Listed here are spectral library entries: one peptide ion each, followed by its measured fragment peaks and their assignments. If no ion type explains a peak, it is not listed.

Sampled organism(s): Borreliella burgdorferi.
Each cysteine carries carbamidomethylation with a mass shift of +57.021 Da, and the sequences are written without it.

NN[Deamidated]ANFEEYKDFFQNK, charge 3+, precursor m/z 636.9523
120.081: 74% "imm. F"
129.103: 92% "y1-H2O"
130.087: 15% "y1-NH3"
136.076: 25% "imm. Y"
147.113: 27% "y1"
158.093: 11% "internal-AN-CO"
186.088: 26% "internal-AN"
202.083: 11% "a2"
212.067: 17% "b2-H2O"
230.078: 100% "b2"
234.124: 22% "internal-NF-CO"
244.130: 18% "y2-NH3"
249.124: 23% "internal-FE-CO"
259.093: 9% "internal-EE"
261.156: 56% "y2"
262.119: 12% "internal-NF"
263.103: 7% "internal-DF"
277.119: 29% "internal-FE"
283.104: 11% "b3-H2O"
292.166: 10% "internal-YK"
301.115: 16% "b3"
333.156: 9% "internal-ANF"
371.205: 11% "y3-H2O"
372.189: 22% "y3-NH3"
389.215: 14% "y3"
391.161: 11% "internal-NFE"
398.132: 10% "b4-NH3"
406.161: 16% "internal-FEE"
463.741: 6% "y7 2+"
536.284: 25% "y4"
545.273: 16% "y8 2+"
600.788: 13% "y9-H2O 2+"
609.794: 9% "y9 2+"
665.307: 12% "y10-H2O 2+"
666.322: 10% "y5-NH3"
674.318: 15% "y10 2+"
683.352: 27% "y5"
747.850: 32% "y11 2+"
781.355: 9% "y6-NH3"
798.378: 51% "y6"
804.872: 18% "y12 2+"
840.389: 22% "y13 2+"
889.393: 8% "y14-NH3 2+"
897.910: 13% "y14 2+"
909.447: 6% "y7-NH3"
926.474: 30% "y7"
1072.503: 7% "y8-NH3"
1089.534: 35% "y8"
1200.562: 7% "y9-H2O"
1201.554: 10% "y9-NH3"
1218.577: 26% "y9"
1330.599: 7% "y10-NH3"
1347.618: 16% "y10"
1494.692: 6% "y11"
1495.694: 6% "y11 isotope"
How sure: fairly confident
Other contenders: N[Deamidated]NANFEEYKDFFQNK (doubtful)

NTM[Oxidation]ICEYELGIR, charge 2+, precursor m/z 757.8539
136.076: 100% "imm. Y"
175.119: 6% "y1"
188.103: 4% "a2"
216.098: 5% "b2"
299.136: 3% "b3-CH4SO"
345.224: 6% "y3"
363.134: 11% "b3"
458.310: 6% "y4"
459.189: 4% "b4-NH3"
476.215: 11% "b4"
568.275: 7% "y9-NH3 2+"
587.355: 5% "y5"
750.416: 13% "y6"
879.458: 15% "y7"
1039.490: 50% "y8"
1152.573: 30% "y9"
1235.608: 7% "y10-CH4SO"
1299.608: 6% "y10"
How sure: confident